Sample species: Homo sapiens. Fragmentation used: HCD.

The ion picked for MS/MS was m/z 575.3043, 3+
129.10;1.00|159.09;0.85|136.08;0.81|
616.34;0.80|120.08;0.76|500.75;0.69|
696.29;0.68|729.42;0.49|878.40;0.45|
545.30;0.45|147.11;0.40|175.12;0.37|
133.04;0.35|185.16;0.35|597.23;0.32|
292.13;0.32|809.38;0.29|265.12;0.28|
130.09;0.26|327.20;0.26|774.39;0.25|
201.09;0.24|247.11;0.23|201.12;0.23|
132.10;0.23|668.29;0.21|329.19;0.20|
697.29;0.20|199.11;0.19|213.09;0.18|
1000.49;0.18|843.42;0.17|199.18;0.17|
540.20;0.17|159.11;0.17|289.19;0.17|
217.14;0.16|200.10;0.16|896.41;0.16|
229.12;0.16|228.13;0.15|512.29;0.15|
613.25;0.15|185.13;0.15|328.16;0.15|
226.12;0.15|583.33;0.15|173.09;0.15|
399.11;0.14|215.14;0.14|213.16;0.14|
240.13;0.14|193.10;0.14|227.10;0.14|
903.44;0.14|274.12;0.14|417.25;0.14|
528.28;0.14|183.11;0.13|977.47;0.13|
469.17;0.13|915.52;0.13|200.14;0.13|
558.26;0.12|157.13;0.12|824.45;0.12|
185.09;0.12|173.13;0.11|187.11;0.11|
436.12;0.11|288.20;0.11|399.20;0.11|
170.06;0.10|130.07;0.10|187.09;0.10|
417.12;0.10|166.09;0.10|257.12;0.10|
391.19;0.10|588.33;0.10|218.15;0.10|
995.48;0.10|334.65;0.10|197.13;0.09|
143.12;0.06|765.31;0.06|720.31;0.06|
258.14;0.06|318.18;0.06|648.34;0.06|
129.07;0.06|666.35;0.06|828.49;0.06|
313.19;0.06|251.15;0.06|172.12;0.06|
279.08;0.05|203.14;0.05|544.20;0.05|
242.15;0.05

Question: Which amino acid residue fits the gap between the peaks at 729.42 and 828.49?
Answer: Measured gap 99.07 versus residue mass 99.07: a match to valine (V).

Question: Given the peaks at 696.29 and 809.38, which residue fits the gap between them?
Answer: A residue mass of 113.08, that of leucine or isoleucine (L/I), matches the observed gap of 113.09.

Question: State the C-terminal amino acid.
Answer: Lysine, written K.

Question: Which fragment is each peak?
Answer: y1 (147.11), y2 (218.15), y3 (289.19), y4 (417.25), y5 (545.30), y6 (616.34), y7 (729.42), y8 (828.49), y9 (915.52), b4 (469.17), b5 (540.20), b6 (597.23), b7 (696.29), b8 (809.38), b9 (896.41), b10 (995.48), y1-H2O (129.10), y1-NH3 (130.09), y2-H2O (200.14), y2-NH3 (201.12), y5-NH3 (528.28), b9-H2O (878.40), b10-H2O (977.47), int(AGV) (228.13), int(LAQ) (313.19), int(AQQ) (328.16), int(AQQA) (399.20)

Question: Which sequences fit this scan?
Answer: SDEHAGVISVLAQQAAK
ID confidence: near certain

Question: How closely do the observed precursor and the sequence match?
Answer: The m/z should be 575.3040 in theory, so the error is +0.6 ppm.

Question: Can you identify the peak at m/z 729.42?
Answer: The ion observed at m/z 729.42 is y7. It represents the last 7 residues (LAQQAAK), charge 1+.

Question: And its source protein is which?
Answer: Ragulator complex protein LAMTOR5 (LAMTOR5, O43504), residues 38 to 54.

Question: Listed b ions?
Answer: b4, b5, b6, b7, b8, b9 and b10.